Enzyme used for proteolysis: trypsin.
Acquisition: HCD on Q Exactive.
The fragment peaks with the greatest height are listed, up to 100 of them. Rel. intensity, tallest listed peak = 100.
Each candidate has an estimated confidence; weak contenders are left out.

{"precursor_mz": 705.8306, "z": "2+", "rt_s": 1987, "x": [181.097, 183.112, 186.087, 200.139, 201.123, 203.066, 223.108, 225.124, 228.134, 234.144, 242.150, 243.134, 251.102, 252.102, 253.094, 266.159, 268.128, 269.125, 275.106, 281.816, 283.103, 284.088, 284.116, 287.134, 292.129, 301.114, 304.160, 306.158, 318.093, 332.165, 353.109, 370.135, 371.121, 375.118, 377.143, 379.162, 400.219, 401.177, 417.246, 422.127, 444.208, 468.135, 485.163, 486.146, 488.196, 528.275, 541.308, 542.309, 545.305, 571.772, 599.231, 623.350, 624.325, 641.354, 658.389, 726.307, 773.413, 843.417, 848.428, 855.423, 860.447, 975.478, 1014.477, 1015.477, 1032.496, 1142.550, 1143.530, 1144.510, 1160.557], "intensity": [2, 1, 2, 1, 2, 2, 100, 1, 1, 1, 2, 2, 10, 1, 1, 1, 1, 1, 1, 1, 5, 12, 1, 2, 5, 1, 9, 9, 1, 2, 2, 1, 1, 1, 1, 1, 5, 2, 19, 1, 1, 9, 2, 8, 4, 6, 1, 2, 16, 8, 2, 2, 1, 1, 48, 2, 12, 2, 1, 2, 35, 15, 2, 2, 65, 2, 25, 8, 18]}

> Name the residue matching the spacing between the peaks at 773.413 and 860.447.
The interval measures 87.034 and matches serine (S), residue mass 87.032.

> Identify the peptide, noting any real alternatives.
SYQGDSDLQLER, probability 99%

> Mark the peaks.
y2 = 304.16; y3 = 417.25; y4 = 545.31; y5 = 658.39; y6 = 773.41; y7 = 860.45; y8 = 975.48; y9 = 1032.50; y10 = 1160.56; b2 = 251.10; b3 = 379.16; y2-17 = 287.13; y3-17 = 400.22; y4-17 = 528.28; y5-17 = 641.35; y7-17 = 843.42; y9-18 = 1014.48; y9-17 = 1015.48; y10-18 = 1142.55; y10-17 = 1143.53; y10-18^2+ = 571.77; a2 = 223.11; internal QG = 186.09; internal DS = 203.07; internal LE-18 = 225.12; internal LQ = 242.15; internal LE = 243.13; internal YQ = 292.13; internal QGD = 301.11; internal DSD = 318.09; internal SDLQ = 444.21

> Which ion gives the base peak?
The m/z 223.108 peak is a2, meaning the first 2 residues (SY), charge 1+, minus CO.